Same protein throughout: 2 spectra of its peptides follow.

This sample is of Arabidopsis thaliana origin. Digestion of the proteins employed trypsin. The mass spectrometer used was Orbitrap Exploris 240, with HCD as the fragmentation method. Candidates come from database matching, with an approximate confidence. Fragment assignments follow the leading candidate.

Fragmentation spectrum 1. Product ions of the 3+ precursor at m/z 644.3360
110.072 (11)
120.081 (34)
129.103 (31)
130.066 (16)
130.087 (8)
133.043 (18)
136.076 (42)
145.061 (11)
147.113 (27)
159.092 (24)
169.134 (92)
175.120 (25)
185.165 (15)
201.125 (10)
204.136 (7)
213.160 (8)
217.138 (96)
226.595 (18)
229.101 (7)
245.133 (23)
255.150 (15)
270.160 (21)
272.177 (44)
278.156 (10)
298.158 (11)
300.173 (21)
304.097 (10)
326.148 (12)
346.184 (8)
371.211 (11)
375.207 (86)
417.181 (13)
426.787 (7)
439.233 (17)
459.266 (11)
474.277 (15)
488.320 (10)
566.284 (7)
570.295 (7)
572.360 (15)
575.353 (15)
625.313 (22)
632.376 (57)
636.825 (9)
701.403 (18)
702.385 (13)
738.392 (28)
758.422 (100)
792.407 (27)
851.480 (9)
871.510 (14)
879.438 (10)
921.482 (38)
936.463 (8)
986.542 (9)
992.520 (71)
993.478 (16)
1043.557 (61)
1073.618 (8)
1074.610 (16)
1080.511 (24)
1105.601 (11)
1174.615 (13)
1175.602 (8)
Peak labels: [(175.120, "y1"), (488.320, "y4"), (575.353, "y5"), (632.376, "y6"), (792.407, "y7"), (879.438, "y8"), (936.463, "y9"), (993.478, "y10"), (1080.511, "y11"), (326.148, "b3"), (439.233, "b4"), (625.313, "b5"), (738.392, "b6"), (851.480, "b7"), (570.295, "b11^2"), (1175.602, "y12-18"), (110.072, "imm(H)"), (133.043, "imm(C(cam))"), (159.092, "imm(W)")]
Proposed peptide: TSHLWILSGGSC(cam)GSSLIR
Probability correct: 99%
Probably mixed in: LMGDLGQVVPMK (2+, m/z 644.35): y1 147.113, b2 245.133, y2 278.156, y3 375.207, b4 417.181, y4 474.277, y6 701.403, y7 758.422, y8 871.510, y9 986.542, y10 1043.557

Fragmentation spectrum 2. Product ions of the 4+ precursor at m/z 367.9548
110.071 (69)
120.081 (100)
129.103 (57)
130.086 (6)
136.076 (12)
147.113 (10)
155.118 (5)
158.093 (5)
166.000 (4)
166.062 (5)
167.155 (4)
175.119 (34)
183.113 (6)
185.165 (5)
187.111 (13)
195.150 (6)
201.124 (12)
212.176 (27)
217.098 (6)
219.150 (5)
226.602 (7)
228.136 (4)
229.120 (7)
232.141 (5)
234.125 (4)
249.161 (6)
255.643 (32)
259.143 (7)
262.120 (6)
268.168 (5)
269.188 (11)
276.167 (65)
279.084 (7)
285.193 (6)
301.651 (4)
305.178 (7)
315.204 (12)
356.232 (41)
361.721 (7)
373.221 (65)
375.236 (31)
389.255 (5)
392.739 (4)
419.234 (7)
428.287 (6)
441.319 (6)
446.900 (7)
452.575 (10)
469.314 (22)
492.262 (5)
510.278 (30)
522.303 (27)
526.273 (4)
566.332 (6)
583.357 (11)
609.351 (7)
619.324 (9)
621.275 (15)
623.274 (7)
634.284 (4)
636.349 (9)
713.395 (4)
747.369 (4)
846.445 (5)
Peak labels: [(175.119, "y1"), (276.167, "y2"), (373.221, "y3"), (187.111, "y3^2"), (510.278, "y4"), (255.643, "y4^2"), (609.351, "y5"), (305.178, "y5^2"), (361.721, "y6^2"), (419.234, "y7^2"), (452.575, "y11^3"), (389.255, "b3"), (747.369, "b6"), (158.093, "y1-17"), (259.143, "y2-17"), (201.124, "int DL-28"), (229.120, "int DL"), (234.125, "int FN-28"), (262.120, "int FN"), (110.071, "imm(H)"), (120.081, "imm(F)")]
Proposed peptide: IKFNEDLVHPTR
Probability correct: 99%
Probably mixed in: KGVAINFVTR (3+, m/z 368.89): b3 285.193, b4 356.232, y3 375.236, b5 469.314, y4 522.303, b6 583.357, y5 636.349

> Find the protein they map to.
DNA-directed RNA polymerase subunit beta'' (rpoC2, P56764).

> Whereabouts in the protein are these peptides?
IKFNEDLVHPTR (362-373), TSHLWILSGGSCGSSLIR (473-490).

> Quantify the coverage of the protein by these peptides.
Together they cover 30 out of 1376 residues (2%).